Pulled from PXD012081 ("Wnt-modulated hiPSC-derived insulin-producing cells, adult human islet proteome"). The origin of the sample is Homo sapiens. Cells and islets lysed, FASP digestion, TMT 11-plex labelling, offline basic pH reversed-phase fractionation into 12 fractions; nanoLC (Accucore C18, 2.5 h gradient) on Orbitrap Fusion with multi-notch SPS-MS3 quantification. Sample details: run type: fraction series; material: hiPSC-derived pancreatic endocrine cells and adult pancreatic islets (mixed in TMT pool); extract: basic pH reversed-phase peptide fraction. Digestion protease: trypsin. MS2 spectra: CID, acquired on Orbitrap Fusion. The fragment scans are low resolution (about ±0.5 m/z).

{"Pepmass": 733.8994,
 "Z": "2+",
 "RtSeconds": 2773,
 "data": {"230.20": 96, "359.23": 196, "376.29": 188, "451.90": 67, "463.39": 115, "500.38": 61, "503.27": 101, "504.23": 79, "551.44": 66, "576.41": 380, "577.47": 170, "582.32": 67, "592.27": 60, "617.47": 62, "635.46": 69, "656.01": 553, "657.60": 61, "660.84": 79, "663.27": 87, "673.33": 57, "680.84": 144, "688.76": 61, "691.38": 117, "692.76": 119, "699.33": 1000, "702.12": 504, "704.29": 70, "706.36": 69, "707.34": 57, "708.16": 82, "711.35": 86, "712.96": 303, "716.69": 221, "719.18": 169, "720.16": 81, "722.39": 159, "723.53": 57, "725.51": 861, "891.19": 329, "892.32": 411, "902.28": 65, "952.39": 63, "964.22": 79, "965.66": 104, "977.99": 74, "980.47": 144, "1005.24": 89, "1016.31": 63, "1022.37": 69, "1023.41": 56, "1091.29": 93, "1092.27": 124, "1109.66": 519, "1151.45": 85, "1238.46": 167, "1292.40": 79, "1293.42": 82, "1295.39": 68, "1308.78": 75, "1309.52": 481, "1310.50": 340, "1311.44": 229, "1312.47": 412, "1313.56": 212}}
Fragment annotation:
y1+	376.29
y2+	463.39
y3+	576.41
y4+	691.38
b3+	503.27
b4+	663.27
b6+	891.19
b8+	1091.29
y1-NH3+	359.23
y4-H2O+	673.33
a4+	635.46
y3+ iso1	577.47
Call: [+229.1629]-SGEC[+57.0215]IDISK[+229.1629]
Assignment confidence: 99%
PTMs: a TMT 6/10/11-plex tag on the N-terminus, carbamidomethylation on C4 and a TMT 6/10/11-plex tag on K9
Chemical formula: C56[13C]8H109N13[15N]2O21S
Matched intensity: 17%
Backbone bonds with an ion: 6 of 8
Source protein: Very low-density lipoprotein receptor (VLDLR, P98155)
Residues: 328-336
Order not fixed by the main ion series: S1-E3